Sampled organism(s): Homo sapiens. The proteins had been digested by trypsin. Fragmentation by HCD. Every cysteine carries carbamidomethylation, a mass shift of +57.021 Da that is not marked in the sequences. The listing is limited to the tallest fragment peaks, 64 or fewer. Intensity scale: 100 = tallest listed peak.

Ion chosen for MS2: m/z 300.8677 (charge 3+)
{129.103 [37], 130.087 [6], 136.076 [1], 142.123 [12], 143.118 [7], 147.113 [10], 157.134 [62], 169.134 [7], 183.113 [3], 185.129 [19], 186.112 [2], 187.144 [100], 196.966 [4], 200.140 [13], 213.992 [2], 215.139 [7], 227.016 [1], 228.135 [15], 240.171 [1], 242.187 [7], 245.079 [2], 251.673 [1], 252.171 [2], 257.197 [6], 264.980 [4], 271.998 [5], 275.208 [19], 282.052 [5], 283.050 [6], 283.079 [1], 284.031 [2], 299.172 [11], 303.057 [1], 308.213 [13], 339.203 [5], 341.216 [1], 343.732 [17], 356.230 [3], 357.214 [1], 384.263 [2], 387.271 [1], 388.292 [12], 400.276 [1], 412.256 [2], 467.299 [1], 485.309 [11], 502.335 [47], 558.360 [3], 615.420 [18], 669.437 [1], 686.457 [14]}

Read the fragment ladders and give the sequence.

For precursor m/z 300.8677 and charge 3+: neutral mass 899.581 Da.

In the y series, reading runs from the C-terminus and begins at water plus a proton (19.018):
y1 147.113: +128.095 = K
y2 275.208: +128.095 = K
y3 388.292: +113.084 = L/I
y4 502.335: +114.043 = N
y5 615.420: +113.085 = L/I
y6 686.457: +71.037 = A
Step from the last y ion to MH+: 214.13 = possibly L/I + T

Sequence with mass gaps: {214.13}ALNLKK. Each L may be isoleucine.

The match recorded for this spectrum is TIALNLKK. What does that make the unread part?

TI accounts for the 214.13 gap (calc. 214.132).
Calculated mass 899.580 Da; observed 899.581 Da.

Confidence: secure, 99%
Ion assignments:
y1-H2O: 129.10
y1-NH3: 130.09
y1: 147.11
int IA-CO: 157.13
int IA: 185.13
a2: 187.14
int LN-CO: 200.14
b2: 215.14
int LN: 228.14
int LK: 242.19
y4(2+): 251.67
y2-H2O: 257.20
y2: 275.21
int ALN: 299.17
y5(2+): 308.21
int LNL: 341.22
y6(2+): 343.73
int NLK: 356.23
y3: 388.29
y7(2+): 400.28
int IALN: 412.26
y4-NH3: 485.31
y4: 502.34
y5: 615.42
y6-NH3: 669.44
y6: 686.46